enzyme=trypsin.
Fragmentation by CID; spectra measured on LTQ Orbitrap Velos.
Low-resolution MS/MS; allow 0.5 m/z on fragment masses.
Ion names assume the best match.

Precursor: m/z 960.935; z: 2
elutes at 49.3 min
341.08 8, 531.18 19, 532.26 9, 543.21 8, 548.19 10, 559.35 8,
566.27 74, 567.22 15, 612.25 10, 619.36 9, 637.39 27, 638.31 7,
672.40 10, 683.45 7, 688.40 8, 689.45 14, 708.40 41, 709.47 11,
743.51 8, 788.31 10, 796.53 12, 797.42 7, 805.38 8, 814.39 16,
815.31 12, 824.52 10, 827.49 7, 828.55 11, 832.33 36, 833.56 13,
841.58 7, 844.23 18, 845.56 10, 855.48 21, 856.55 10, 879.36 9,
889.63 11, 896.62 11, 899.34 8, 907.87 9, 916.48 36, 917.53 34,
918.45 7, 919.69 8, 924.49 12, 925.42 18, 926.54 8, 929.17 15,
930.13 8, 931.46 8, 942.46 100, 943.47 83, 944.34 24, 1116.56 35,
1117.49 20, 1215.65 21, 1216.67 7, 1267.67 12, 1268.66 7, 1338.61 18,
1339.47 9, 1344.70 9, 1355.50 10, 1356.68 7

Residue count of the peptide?
The peptide has 18 residues.

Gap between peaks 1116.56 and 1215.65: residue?
The peaks are 99.09 apart, matching valine (V) with residue mass 99.07.

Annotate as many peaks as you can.
341.08 y3 | 566.27 y5 | 567.22 y5 iso1 | 619.36 y6-H2O | 637.39 y6 | 638.31 y6 iso1 | 708.40 y7 | 709.47 y7 iso1 | 788.31 b8-NH3 | 805.38 b8 | 855.48 y8 | 856.55 y8 iso1 | 1116.56 y10 | 1117.49 y10 iso1 | 1215.65 y11 | 1216.67 y11 iso1 | 1338.61 b13-NH3 | 1339.47 b13-NH3 iso1 | 1344.70 y12 | 1355.50 b13 | 1356.68 b13 iso1

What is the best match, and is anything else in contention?
YAGGNNEVC[Carbamidomethyl]TFAAPQHGK
ID confidence: near certain
Also possible: n/a

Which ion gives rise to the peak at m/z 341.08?
m/z 341.08 = y3; the last 3 residues (HGK), charge 1+.

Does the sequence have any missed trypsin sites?
No missed cleavages.

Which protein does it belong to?
Matrix-associated zinc metalloprotease FibA (fibA, Q1CZD2), residues 590 to 607.

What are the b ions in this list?
b8 and b13.